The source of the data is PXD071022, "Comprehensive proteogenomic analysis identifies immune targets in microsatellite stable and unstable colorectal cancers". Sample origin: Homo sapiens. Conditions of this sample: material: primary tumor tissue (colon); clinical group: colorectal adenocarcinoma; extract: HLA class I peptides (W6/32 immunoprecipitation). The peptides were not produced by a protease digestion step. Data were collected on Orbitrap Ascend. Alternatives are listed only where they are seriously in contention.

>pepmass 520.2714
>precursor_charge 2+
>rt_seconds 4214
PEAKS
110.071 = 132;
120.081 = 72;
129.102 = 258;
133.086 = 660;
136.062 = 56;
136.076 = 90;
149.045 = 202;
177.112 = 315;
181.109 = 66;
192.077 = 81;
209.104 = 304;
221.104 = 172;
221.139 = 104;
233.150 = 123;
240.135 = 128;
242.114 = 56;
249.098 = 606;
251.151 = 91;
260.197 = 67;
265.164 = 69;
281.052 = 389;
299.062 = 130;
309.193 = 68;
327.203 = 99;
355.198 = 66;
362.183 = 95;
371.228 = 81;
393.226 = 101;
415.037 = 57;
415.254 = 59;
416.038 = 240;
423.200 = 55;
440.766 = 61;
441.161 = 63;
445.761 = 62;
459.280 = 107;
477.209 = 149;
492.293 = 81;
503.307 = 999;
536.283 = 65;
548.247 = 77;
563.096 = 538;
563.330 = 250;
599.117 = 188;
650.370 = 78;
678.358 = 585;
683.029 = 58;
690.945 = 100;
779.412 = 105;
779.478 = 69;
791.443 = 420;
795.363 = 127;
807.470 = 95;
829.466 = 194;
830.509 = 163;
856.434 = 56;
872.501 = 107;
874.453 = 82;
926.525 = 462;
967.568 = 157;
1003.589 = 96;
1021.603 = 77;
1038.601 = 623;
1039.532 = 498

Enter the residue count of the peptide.
The peptide has 9 residues.

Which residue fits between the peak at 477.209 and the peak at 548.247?
Peak-to-peak difference 71.038; matches alanine (A), residue mass 71.037.

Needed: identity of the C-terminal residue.
Phenylalanine, written F.

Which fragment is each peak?
110.07 (imm H), 120.08 (imm F), 221.10 (a(2)), 249.10 (b(2)), 362.18 (b(3)), 393.23 (y(3)), 477.21 (b(4)), 492.29 (y(4)), 548.25 (b(5)), 563.33 (y(5)), 678.36 (y(6)), 791.44 (y(7)), 874.45 (b(8)), 1039.53 (prec)

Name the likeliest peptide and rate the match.
  [Gln->pyro-Glu]-QHIDAVARF: high

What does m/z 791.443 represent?
That peak, m/z 791.443, is y(7): the last 7 residues (IDAVARF), charge 1+.

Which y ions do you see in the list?
y3, y4, y5, y6 and y7.

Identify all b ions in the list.
b2, b3, b4, b5 and b8.

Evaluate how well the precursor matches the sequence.
Compared with the calculated m/z (520.2696), the error amounts to +3.4 ppm.